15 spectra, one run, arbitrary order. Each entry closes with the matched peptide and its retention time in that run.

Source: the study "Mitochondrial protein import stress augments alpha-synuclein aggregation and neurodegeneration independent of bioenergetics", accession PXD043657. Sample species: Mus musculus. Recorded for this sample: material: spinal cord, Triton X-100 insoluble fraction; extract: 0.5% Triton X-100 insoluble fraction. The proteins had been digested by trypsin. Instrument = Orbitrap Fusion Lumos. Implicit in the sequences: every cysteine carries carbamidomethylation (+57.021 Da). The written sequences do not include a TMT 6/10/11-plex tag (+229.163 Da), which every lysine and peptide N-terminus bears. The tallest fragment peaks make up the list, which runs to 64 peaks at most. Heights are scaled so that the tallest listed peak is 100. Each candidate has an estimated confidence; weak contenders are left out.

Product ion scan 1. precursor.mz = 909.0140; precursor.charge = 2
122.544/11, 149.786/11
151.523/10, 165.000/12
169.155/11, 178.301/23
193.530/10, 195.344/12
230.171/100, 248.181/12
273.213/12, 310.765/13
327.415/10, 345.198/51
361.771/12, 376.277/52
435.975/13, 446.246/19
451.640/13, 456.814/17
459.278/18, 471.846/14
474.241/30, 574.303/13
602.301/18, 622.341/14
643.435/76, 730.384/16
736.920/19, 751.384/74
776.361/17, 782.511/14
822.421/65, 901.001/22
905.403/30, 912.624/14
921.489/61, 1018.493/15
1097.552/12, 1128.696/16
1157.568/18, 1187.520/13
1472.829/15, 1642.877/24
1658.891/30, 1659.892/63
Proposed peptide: DEQSSELRPAVK, almost certain, 99%
Fragment annotation: 376.277 y1 | 643.435 y4 | 912.624 y6 | 456.814 y6(2+) | 1128.696 y8 | 1472.829 y11 | 736.920 y11(2+) | 345.198 b1 | 474.241 b2 | 602.301 b3 | 776.361 b5 | 905.403 b6 | 1018.493 b7 | 782.511 y5-17 | 1157.568 b8-17 | 446.246 a2 | 574.303 a3 | 230.171 intact tag
Recorded at 53.4 min

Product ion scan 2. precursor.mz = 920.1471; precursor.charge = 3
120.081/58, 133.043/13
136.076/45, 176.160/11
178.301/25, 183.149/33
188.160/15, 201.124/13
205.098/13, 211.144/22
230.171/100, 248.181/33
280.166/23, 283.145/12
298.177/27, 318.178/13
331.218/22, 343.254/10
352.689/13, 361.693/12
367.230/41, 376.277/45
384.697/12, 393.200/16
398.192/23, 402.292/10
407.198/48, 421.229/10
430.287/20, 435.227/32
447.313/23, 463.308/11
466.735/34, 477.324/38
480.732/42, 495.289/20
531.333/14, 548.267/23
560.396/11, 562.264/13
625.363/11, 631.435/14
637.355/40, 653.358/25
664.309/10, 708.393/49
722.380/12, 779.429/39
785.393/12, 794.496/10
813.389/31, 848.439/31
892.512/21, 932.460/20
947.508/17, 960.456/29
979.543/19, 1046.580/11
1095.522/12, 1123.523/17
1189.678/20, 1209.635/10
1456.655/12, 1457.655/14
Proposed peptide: HQGTCFYFGELPLSLAACTK, almost certain, 99%
Fragment annotation: 376.277 y1 | 477.324 y2 | 637.355 y3 | 708.393 y4 | 779.429 y5 | 892.512 y6 | 979.543 y7 | 1189.678 y9 | 367.230 b1 | 495.289 b2 | 653.358 b4 | 813.389 b5 | 407.198 b5(2+) | 960.456 b6 | 480.732 b6(2+) | 1123.523 b7 | 562.264 b7(2+) | 664.309 b9(2+) | 1456.655 b10 | 318.178 b4-18(2+) | 398.192 b5-18(2+) | 625.363 a4 | 785.393 a5 | 932.460 a6 | 1095.522 a7 | 183.149 internal-LP-28 | 201.124 internal-LS | 205.098 internal-FG | 211.144 internal-LP | 280.166 internal-PLS-18 | 298.177 internal-PLS | 120.081 immonium F | 133.043 immonium C(cam) | 136.076 immonium Y | 230.171 intact tag | 1457.655 b10 isotope
Recorded at 113.0 min

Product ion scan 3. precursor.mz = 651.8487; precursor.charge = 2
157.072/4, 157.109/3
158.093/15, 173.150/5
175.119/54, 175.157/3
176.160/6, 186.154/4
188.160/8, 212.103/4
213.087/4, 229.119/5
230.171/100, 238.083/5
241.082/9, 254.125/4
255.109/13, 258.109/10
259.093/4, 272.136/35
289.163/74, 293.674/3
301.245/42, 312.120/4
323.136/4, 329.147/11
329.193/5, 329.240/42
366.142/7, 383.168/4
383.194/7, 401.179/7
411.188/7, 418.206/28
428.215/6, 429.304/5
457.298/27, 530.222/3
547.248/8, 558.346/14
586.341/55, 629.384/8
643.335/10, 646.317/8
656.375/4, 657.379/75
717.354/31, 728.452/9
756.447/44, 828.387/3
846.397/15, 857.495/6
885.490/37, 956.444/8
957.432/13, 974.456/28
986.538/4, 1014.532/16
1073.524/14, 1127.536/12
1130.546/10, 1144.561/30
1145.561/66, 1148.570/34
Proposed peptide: VQEAVEENR, almost certain, 99%
Fragment annotation: 175.119 y1 | 289.163 y2 | 418.206 y3 | 547.248 y4 | 646.317 y5 | 717.354 y6 | 846.397 y7 | 974.456 y8 | 329.240 b1 | 457.298 b2 | 586.341 b3 | 657.379 b4 | 756.447 b5 | 885.490 b6 | 1014.532 b7 | 157.109 y1-18 | 158.093 y1-17 | 272.136 y2-17 | 401.179 y3-17 | 530.222 y4-17 | 828.387 y7-18 | 956.444 y8-18 | 957.432 y8-17 | 301.245 a1 | 429.304 a2 | 558.346 a3 | 629.384 a4 | 728.452 a5 | 857.495 a6 | 986.538 a7 | 643.335 precursor-17(2+) | 229.119 internal-VE | 241.082 internal-EE-18 | 258.109 internal-QE | 259.093 internal-EE | 329.147 internal-QEA | 428.215 internal-QEAV | 230.171 intact tag
Recorded at 37.7 min

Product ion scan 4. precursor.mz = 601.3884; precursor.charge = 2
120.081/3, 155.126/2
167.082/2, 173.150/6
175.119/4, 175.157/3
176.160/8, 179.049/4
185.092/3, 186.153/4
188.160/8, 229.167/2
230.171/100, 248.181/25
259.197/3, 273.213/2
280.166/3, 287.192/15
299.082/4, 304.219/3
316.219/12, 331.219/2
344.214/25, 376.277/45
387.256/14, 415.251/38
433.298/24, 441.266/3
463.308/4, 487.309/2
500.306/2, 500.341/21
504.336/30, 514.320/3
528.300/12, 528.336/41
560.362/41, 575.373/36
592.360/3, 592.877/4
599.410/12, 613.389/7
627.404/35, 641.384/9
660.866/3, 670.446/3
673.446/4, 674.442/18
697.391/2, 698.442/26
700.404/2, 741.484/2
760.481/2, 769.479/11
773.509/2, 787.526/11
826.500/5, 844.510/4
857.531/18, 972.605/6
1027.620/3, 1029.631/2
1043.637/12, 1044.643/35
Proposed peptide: GQLVAAGK, almost certain, 99%
Fragment annotation: 376.277 y1 | 433.298 y2 | 504.336 y3 | 575.373 y4 | 674.442 y5 | 787.526 y6 | 287.192 b1 | 415.251 b2 | 528.336 b3 | 627.404 b4 | 698.442 b5 | 769.479 b6 | 826.500 b7 | 487.309 y3-17 | 259.197 a1 | 387.256 a2 | 500.341 a3 | 599.410 a4 | 670.446 a5 | 741.484 a6 | 592.877 precursor-17(2+) | 230.171 intact tag
Recorded at 57.5 min

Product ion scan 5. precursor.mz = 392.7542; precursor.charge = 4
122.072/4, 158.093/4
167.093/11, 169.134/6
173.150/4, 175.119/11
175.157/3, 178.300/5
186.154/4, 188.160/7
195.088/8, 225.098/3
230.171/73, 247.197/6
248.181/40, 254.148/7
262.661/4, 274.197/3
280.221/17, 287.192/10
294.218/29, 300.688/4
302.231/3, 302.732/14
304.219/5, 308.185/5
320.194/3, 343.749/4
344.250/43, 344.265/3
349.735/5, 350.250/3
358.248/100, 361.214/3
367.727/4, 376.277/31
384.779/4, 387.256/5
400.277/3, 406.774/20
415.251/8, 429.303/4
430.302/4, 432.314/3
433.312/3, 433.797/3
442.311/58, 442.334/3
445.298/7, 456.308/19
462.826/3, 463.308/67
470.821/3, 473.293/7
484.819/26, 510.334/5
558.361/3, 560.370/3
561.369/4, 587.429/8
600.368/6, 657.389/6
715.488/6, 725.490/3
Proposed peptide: KQPVGHSK, almost certain, 99%
Fragment annotation: 376.277 y1 | 463.308 y2 | 600.368 y3 | 300.688 y3(2+) | 657.389 y4 | 587.429 b1 | 294.218 b1(2+) | 715.488 b2 | 358.248 b2(2+) | 406.774 b3(2+) | 456.308 b4(2+) | 484.819 b5(2+) | 445.298 y2-18 | 320.194 y4-18(2+) | 349.735 b2-17(2+) | 167.093 internal-GH-28 | 195.088 internal-GH | 225.098 internal-HS | 254.148 internal-PVG | 230.171 intact tag
Recorded at 22.9 min

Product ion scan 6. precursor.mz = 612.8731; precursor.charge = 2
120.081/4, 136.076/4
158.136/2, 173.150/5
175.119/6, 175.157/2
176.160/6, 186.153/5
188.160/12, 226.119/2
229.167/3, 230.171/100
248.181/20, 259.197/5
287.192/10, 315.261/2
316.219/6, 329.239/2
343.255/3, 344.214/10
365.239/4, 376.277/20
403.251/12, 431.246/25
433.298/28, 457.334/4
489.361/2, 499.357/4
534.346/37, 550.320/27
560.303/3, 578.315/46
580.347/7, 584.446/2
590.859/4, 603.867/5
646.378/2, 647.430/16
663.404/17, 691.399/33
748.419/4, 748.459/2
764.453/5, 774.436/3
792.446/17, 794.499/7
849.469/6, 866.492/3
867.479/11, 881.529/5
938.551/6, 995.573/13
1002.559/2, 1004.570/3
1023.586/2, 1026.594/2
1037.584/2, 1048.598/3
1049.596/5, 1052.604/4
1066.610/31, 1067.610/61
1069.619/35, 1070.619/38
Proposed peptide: GGSFLTGK, almost certain, 99%
Fragment annotation: 376.277 y1 | 433.298 y2 | 534.346 y3 | 647.430 y4 | 794.499 y5 | 881.529 y6 | 938.551 y7 | 287.192 b1 | 344.214 b2 | 431.246 b3 | 578.315 b4 | 691.399 b5 | 792.446 b6 | 849.469 b7 | 560.303 b4-18 | 774.436 b6-18 | 259.197 a1 | 316.219 a2 | 403.251 a3 | 550.320 a4 | 663.404 a5 | 764.453 a6 | 603.867 precursor-18(2+) | 120.081 immonium F | 230.171 intact tag
Recorded at 65.5 min

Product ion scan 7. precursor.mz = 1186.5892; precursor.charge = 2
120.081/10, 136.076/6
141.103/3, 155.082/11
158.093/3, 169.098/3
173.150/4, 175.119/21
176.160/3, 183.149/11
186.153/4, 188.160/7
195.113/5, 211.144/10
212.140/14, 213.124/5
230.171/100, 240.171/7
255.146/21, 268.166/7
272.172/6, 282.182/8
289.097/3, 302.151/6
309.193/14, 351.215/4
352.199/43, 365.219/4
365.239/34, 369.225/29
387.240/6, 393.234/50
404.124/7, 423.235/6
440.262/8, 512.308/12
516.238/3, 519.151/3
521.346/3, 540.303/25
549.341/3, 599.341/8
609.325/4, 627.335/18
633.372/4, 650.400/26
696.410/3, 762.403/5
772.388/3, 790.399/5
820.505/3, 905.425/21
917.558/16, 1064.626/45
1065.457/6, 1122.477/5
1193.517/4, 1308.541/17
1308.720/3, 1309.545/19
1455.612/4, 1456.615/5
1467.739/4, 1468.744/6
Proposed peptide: YFSYDCGADFPGIPLAPPR, almost certain, 99%
Fragment annotation: 175.119 y1 | 272.172 y2 | 369.225 y3 | 440.262 y4 | 650.400 y6 | 820.505 y8 | 917.558 y9 | 1064.626 y10 | 1467.739 y14 | 393.234 b1 | 540.303 b2 | 627.335 b3 | 790.399 b4 | 905.425 b5 | 1065.457 b6 | 1122.477 b7 | 1193.517 b8 | 1308.541 b9 | 1455.612 b10 | 158.093 y1-17 | 255.146 y2-17 | 351.215 y3-18 | 352.199 y3-17 | 423.235 y4-17 | 633.372 y6-17 | 609.325 b3-18 | 772.388 b4-18 | 365.239 a1 | 512.308 a2 | 599.341 a3 | 762.403 a4 | 141.103 internal-AP-28 | 155.082 internal-PG | 169.098 internal-AP | 183.149 internal-IP-28 | 195.113 internal-PP | 211.144 internal-IP | 268.166 internal-PGI | 282.182 internal-PLA | 289.097 internal-CGA | 302.151 internal-FPG | 365.219 internal-PGIP | 404.124 internal-DCGA | 549.341 internal-PGIPLA | 120.081 immonium F | 136.076 immonium Y | 230.171 intact tag | 1309.545 b9 isotope | 1456.615 b10 isotope | 1468.744 y14 isotope
Recorded at 118.8 min

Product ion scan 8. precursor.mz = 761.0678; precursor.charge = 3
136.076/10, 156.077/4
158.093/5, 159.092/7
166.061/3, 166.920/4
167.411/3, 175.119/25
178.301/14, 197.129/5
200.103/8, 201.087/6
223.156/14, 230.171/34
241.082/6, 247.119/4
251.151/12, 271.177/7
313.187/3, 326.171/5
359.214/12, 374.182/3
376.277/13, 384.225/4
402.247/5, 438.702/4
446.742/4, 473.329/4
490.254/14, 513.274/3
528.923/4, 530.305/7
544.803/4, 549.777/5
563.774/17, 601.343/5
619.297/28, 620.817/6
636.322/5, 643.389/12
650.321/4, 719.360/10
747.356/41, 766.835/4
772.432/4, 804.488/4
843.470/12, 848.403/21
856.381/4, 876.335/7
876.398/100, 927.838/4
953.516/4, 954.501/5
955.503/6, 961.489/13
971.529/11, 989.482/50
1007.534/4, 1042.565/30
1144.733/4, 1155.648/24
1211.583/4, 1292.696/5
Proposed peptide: EMEQELHLAQAEIQNLR, almost certain, 99%
Fragment annotation: 175.119 y1 | 402.247 y3 | 530.305 y4 | 643.389 y5 | 772.432 y6 | 843.470 y7 | 971.529 y8 | 1042.565 y9 | 1155.648 y10 | 359.214 b1 | 490.254 b2 | 619.297 b3 | 747.356 b4 | 876.398 b5 | 989.482 b6 | 563.774 b7(2+) | 158.093 y1-17 | 271.177 y2-17 | 513.274 y4-17 | 953.516 y8-18 | 954.501 y8-17 | 719.360 a4 | 848.403 a5 | 961.489 a6 | 200.103 internal-AQ | 201.087 internal-AE | 223.156 internal-LH-28 | 251.151 internal-LH | 313.187 internal-LAQ | 384.225 internal-LAQA | 230.171 intact tag
Recorded at 106.5 min

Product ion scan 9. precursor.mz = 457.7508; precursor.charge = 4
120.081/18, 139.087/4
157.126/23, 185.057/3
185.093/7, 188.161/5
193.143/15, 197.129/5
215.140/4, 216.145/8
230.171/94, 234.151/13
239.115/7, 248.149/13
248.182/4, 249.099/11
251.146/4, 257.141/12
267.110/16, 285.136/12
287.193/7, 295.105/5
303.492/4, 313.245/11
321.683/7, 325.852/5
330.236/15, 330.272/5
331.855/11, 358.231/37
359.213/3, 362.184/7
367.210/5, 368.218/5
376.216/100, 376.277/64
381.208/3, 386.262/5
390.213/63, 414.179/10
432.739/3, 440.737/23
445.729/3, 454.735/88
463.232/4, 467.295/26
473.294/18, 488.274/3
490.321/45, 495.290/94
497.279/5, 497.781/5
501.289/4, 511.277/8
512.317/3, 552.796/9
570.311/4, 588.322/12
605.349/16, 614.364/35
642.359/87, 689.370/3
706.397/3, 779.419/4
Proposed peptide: GAHFHEITTDNK, almost certain, 99%
Fragment annotation: 376.277 y1 | 490.321 y2 | 605.349 y3 | 706.397 y4 | 287.193 b1 | 358.231 b2 | 495.290 b3 | 248.149 b3(2+) | 642.359 b4 | 321.683 b4(2+) | 779.419 b5 | 390.213 b5(2+) | 454.735 b6(2+) | 303.492 b6(3+) | 511.277 b7(2+) | 473.294 y2-17 | 588.322 y3-17 | 689.370 y4-17 | 381.208 b5-18(2+) | 445.729 b6-18(2+) | 552.796 b8-18(2+) | 330.236 a2 | 467.295 a3 | 614.364 a4 | 197.129 internal-IT-18 | 215.140 internal-IT | 239.115 internal-HE-28 | 249.099 internal-HE-18 | 257.141 internal-HF-28 | 267.110 internal-HE | 285.136 internal-HF | 414.179 internal-FHE | 120.081 immonium F | 230.171 intact tag
Recorded at 43.4 min

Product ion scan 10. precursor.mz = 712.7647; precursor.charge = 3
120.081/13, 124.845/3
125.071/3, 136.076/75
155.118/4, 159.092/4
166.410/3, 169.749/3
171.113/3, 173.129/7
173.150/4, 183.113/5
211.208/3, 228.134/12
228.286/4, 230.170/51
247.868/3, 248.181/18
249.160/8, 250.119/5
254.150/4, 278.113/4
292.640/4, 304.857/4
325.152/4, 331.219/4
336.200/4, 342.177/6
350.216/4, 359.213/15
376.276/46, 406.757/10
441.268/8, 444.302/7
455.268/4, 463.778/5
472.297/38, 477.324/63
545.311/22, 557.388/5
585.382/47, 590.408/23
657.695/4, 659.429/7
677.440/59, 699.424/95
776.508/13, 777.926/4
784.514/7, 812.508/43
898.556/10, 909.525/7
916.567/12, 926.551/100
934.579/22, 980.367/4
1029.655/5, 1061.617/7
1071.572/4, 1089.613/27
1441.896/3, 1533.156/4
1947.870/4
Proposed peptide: ELINLNYIGTVSLTK, almost certain, 99%
Fragment annotation: 376.276 y1 | 477.324 y2 | 590.408 y3 | 677.440 y4 | 776.508 y5 | 934.579 y7 | 359.213 b1 | 472.297 b2 | 585.382 b3 | 699.424 b4 | 812.508 b5 | 926.551 b6 | 1089.613 b7 | 659.429 y4-18 | 916.567 y7-18 | 1029.655 y8-18 | 909.525 b6-17 | 331.219 a1 | 444.302 a2 | 557.388 a3 | 784.514 a5 | 898.556 a6 | 1061.617 a7 | 171.113 internal-IG | 228.134 internal-IN | 250.119 internal-NY-28 | 278.113 internal-NY | 342.177 internal-NLN | 136.076 immonium Y | 230.170 intact tag
Recorded at 118.0 min

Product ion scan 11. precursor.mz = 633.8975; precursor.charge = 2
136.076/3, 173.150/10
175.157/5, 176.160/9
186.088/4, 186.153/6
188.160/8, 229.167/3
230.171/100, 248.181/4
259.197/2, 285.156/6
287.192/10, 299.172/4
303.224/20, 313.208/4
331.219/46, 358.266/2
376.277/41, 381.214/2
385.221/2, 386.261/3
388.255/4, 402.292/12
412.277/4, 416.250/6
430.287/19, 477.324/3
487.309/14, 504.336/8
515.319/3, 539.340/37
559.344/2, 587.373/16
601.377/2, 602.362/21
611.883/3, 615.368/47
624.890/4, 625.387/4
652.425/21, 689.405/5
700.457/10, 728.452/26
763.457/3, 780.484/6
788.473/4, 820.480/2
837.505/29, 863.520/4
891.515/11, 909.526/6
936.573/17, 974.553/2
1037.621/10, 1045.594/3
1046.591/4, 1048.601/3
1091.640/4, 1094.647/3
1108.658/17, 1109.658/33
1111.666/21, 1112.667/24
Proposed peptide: TVGQLYK, almost certain, 99%
Fragment annotation: 376.277 y1 | 539.340 y2 | 652.425 y3 | 780.484 y4 | 837.505 y5 | 936.573 y6 | 331.219 b1 | 430.287 b2 | 487.309 b3 | 615.368 b4 | 728.452 b5 | 891.515 b6 | 358.266 y1-18 | 763.457 y4-17 | 820.480 y5-17 | 412.277 b2-18 | 303.224 a1 | 402.292 a2 | 587.373 a4 | 700.457 a5 | 863.520 a6 | 624.890 precursor-18(2+) | 625.387 precursor-17(2+) | 186.088 internal-GQ | 285.156 internal-VGQ | 299.172 internal-GQL | 136.076 immonium Y | 230.171 intact tag
Recorded at 73.6 min

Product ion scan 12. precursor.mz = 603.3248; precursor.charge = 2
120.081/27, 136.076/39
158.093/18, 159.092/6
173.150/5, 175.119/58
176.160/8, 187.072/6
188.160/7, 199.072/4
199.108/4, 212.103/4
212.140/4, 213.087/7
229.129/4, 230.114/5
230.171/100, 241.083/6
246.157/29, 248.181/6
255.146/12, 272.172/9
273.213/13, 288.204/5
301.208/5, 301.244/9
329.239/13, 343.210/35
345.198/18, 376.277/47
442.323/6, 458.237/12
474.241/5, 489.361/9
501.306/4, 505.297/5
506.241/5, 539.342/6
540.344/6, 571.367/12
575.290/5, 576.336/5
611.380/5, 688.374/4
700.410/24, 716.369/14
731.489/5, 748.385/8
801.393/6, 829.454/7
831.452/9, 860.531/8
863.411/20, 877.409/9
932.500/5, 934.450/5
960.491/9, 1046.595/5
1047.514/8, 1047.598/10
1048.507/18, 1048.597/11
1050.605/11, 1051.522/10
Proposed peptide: VLEEMEAR, almost certain, 99%
Fragment annotation: 175.119 y1 | 246.157 y2 | 506.241 y4 | 877.409 y7 | 329.239 b1 | 442.323 b2 | 571.367 b3 | 700.410 b4 | 831.452 b5 | 960.491 b6 | 158.093 y1-17 | 229.129 y2-17 | 301.244 a1 | 932.500 a6 | 230.171 intact tag
Recorded at 78.2 min

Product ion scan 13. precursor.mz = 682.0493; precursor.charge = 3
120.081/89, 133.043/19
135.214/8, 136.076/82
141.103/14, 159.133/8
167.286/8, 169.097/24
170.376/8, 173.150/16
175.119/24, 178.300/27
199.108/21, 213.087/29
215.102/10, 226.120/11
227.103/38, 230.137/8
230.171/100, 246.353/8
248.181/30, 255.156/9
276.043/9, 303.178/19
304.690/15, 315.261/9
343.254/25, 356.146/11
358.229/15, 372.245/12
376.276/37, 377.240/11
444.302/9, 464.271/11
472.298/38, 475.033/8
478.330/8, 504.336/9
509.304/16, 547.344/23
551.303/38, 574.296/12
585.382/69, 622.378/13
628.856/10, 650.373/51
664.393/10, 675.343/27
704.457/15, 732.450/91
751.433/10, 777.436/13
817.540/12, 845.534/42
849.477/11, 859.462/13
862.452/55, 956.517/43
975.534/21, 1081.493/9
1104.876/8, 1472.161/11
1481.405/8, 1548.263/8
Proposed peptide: FSSVPDLIPALTAAEQR, almost certain, 99%
Fragment annotation: 175.119 y1 | 303.178 y2 | 574.296 y5 | 675.343 y6 | 859.462 y8 | 956.517 y9 | 377.240 b1 | 464.271 b2 | 551.303 b3 | 650.373 b4 | 862.452 b6 | 975.534 b7 | 622.378 a4 | 120.081 immonium F | 230.171 intact tag
Recorded at 121.8 min

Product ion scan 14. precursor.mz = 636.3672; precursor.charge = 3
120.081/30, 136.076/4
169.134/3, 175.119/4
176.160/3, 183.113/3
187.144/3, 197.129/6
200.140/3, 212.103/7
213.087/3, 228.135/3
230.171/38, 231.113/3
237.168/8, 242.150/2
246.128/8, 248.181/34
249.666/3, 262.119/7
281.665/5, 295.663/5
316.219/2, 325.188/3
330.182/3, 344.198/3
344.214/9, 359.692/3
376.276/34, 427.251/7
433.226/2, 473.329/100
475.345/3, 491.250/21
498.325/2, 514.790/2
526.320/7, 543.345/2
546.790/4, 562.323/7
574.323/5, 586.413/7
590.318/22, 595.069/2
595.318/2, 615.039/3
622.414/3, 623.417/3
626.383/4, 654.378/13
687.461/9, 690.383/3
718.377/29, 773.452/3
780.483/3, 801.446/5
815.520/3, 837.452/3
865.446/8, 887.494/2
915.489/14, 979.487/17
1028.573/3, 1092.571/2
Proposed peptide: NM[+15.9949]VQFNLQTLPK, almost certain, 99%
Fragment annotation: 376.276 y1 | 473.329 y2 | 237.168 y2(2+) | 586.413 y3 | 687.461 y4 | 815.520 y5 | 344.214 b1 | 491.250 b2 | 590.318 b3 | 718.377 b4 | 865.446 b5 | 979.487 b6 | 1092.571 b7 | 427.251 b2-64 | 526.320 b3-64 | 654.378 b4-64 | 801.446 b5-64 | 915.489 b6-64 | 1028.573 b7-64 | 316.219 a1 | 562.323 a3 | 690.383 a4 | 837.452 a5 | 200.140 internal-VQ-28 | 228.135 internal-VQ | 242.150 internal-LQ | 262.119 internal-FN | 120.081 immonium F | 230.171 intact tag
Recorded at 91.3 min

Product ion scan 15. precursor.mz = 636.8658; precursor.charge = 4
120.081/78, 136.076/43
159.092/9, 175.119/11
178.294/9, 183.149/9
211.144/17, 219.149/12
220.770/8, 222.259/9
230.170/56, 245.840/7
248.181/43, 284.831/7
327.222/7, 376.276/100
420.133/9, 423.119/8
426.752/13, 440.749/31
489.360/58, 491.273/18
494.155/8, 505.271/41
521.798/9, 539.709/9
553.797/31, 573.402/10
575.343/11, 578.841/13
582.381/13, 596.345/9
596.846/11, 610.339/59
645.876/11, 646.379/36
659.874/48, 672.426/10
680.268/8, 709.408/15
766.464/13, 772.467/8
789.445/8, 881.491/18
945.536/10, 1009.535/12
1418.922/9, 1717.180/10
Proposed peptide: VVM[+15.9949]APHEPLVVFVDNYIK, almost certain, 99%
Fragment annotation: 376.276 y1 | 489.360 y2 | 766.464 y4 | 881.491 y5 | 575.343 b3 | 646.379 b4 | 440.749 b6(2+) | 1009.535 b7 | 505.271 b7(2+) | 553.797 b8(2+) | 610.339 b9(2+) | 659.874 b10(2+) | 709.408 b11(2+) | 582.381 b4-64 | 945.536 b7-64 | 183.149 internal-PL-28 | 211.144 internal-PL | 120.081 immonium F | 136.076 immonium Y | 230.170 intact tag
Recorded at 118.2 min